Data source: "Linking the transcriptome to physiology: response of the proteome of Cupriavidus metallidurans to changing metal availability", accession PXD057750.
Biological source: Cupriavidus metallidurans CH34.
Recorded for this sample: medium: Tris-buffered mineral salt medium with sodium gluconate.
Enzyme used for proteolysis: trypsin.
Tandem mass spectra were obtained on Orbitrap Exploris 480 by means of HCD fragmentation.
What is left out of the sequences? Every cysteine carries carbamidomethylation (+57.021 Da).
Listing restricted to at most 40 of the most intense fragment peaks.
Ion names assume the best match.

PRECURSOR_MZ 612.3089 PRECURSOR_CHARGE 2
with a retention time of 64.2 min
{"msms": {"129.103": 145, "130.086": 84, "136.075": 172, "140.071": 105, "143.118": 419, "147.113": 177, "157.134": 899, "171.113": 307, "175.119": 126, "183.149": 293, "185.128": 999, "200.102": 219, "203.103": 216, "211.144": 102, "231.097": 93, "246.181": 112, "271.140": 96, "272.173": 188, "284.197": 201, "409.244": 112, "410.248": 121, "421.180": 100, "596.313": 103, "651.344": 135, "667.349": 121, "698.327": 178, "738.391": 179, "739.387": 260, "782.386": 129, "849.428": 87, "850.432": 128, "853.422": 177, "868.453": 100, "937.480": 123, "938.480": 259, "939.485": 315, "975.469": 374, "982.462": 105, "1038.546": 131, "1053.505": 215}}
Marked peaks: 175.119 is y1 +R; 651.344 is y5; 782.386 is y6 +M; 853.422 is y7 +A; 982.462 is y8 +E; 1053.505 is y9 +A; 171.113 is b2 +AV; 739.387 is b8-H2O; 143.118 is a2; 136.075 is imm. Y
Best match: AVAEAMLAYER
Reliability: almost certain
Calculated monoisotopic mass: 1222.6016 Da
Precursor error: +1.3 ppm
Explained intensity: 24%
Organism: Cupriavidus metallidurans
Observed mass: 1222.603 Da